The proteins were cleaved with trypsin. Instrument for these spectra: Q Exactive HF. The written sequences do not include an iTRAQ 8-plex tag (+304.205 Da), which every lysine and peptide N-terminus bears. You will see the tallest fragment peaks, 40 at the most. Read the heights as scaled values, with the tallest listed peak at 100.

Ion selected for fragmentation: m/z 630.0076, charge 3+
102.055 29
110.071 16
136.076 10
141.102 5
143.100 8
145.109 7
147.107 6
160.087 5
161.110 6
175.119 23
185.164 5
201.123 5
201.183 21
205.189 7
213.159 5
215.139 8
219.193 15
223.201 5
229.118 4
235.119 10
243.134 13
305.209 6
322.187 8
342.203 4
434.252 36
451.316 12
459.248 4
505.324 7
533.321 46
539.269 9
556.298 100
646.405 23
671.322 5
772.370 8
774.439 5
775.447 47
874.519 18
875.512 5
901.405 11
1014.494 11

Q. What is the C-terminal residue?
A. R, arginine.

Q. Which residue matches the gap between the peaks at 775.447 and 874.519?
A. The difference is 99.072, which corresponds to valine (V), residue mass 99.068.

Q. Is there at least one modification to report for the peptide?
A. No, nothing to report.

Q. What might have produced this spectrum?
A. EVIEVLETDPHFR
Certainty: 0.99

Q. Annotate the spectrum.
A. 175.119: y1 +R, 322.187: y2 +F, 459.248: y3 +H, 556.298: y4 +P, 671.322: y5 +D, 772.370: y6 +T, 901.405: y7 +E, 1014.494: y8 +L, 434.252: b1 +E, 533.321: b2 +V, 646.405: b3 +I, 775.447: b4 +E, 874.519: b5 +V, 539.269: y4-NH3, 505.324: a2, 185.164: internal-VI-CO, 201.123: internal-EV-CO, 213.159: internal-VI, 215.139: internal-IE-CO, 229.118: internal-EV, 235.119: internal-PH, 243.134: internal-IE, 342.203: internal-VIE, 102.055: imm E, 110.071: imm H, 305.209: intact tag

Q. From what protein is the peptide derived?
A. Nucleobindin-1 (A0A3Q1GE63), residues 55 to 67; it is shared, with other genes numbering 1.

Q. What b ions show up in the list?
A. b1, b2, b3, b4 and b5.

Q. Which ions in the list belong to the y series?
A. y1, y2, y3, y4, y5, y6, y7 and y8.